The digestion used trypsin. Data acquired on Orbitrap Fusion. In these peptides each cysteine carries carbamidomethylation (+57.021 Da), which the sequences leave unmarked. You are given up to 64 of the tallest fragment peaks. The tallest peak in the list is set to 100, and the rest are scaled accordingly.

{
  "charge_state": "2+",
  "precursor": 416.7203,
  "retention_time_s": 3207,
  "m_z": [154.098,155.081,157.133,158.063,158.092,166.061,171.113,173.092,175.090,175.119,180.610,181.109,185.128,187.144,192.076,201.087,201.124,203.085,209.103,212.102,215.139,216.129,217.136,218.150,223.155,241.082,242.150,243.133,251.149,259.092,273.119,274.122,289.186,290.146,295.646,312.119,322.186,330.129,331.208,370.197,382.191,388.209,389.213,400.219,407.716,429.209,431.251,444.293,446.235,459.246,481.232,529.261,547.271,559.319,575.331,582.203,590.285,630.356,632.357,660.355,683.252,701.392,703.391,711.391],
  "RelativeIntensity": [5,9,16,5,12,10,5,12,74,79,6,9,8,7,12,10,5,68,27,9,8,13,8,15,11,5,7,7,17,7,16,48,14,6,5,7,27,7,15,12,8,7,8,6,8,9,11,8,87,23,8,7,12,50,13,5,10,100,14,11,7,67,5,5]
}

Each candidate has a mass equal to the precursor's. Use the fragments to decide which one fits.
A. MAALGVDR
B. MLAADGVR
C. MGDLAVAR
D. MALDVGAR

A, namely MAALGVDR. Matched b and y ion counts: 9 for A, 4 for B, 2 for C and 4 for D.

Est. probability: 99%
Identified fragments: y1 175.119, y2 290.146, y3 389.213, y4 446.235, y5 559.319, y6 630.356, y7 701.392, b2 203.085, b3 274.122, y1-NH3 158.092, y2-NH3 273.119, y4-NH3 429.209, a2 175.090, prec-H2O^2+ 407.716, AL-CO internal 157.133, LG internal 171.113, AL internal 185.128, ALG internal 242.150
Probable second peptide in the scan: AHLHMLEEAAK (3+), giving b2 209.103, y2 218.150, y3 289.186, b3 322.186, b4 459.246, y5 547.271, b5 590.285, y6 660.355